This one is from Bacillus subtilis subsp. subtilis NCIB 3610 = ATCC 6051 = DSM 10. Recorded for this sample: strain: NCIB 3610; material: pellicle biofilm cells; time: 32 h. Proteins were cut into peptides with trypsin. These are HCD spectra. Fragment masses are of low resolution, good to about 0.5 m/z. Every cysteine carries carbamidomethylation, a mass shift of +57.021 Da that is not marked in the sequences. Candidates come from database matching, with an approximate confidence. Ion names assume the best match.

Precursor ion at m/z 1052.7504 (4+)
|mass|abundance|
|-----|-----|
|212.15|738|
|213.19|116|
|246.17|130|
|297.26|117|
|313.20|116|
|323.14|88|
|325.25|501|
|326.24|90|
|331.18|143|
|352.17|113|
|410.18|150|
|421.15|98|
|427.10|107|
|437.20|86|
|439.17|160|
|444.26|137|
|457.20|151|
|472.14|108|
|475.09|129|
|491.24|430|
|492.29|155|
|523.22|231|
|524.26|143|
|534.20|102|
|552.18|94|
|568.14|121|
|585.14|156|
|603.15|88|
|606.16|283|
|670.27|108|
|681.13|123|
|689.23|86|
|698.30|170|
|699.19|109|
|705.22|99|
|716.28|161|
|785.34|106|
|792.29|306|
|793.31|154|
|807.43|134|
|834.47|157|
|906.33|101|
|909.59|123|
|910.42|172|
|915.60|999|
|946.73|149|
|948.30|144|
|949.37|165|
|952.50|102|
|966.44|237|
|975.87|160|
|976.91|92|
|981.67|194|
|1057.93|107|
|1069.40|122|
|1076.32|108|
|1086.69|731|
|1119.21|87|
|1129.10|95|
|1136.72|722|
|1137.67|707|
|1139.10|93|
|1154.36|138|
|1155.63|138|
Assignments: y2 +VK = 246.17; y4 +NM = 491.24; y5 +D = 606.16; y6 +V = 705.22; y7 +S = 792.29; y20(2+) = 1136.72; y24(3+) = 915.60; b4 = 331.18; b6 +GS = 475.09; b7 +Q = 603.15; b8 +L = 716.28; b10 +SY = 966.44; b12 +MG = 1154.36; b6-H2O = 457.20; b7-H2O = 585.14; b8-H2O = 698.30; b9-H2O = 785.34; b10-H2O = 948.30; y4 isotope = 492.29; y7 isotope = 793.31
Best match: GGTDGSQLSYMGLPTPNIFTGGENFHGKFEYISVDNMVK, probability 90%
PTMs: none
Elemental formula: C187H279N47O60S2
Theoretical neutral mass: 4206.9667 Da
Precursor error: +1.4 ppm
Intensity explained: 39%
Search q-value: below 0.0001
Protein match: Peptidase T (pepT, P55179)
Protein's organism: Bacillus subtilis
Precursor neutral mass: 4206.972 Da